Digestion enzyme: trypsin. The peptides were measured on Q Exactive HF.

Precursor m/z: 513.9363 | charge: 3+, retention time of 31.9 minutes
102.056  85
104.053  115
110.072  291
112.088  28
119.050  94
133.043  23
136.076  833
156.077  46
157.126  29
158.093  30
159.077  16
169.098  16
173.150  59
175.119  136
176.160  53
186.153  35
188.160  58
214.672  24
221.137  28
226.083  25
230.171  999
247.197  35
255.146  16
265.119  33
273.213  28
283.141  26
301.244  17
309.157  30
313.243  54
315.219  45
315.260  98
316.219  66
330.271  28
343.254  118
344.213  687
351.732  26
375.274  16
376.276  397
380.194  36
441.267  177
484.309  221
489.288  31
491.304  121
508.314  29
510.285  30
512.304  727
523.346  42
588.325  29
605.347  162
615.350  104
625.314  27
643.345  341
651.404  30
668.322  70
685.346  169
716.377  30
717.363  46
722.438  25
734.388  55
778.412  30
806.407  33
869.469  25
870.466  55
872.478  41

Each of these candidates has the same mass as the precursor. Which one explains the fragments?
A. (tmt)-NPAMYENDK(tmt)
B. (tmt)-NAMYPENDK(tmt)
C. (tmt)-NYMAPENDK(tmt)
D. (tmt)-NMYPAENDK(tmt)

A. Compare the matched b and y ions: 9 for A, 6 for B, 6 for C and 6 for D.

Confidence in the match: 99%
Fragment matches: 102.06 imm. E, 104.05 imm. M, 136.08 imm. Y, 169.10 internal PA, 230.17 cleaved tag, 316.22 a1, 344.21 b1, 376.28 y1, 441.27 b2, 484.31 a3, 491.30 y2, 512.30 b3, 588.33 y3-NH3, 605.35 y3, 615.35 a4, 643.35 b4, 716.38 y4-H2O, 717.36 y4-NH3, 734.39 y4, 778.41 a5, 806.41 b5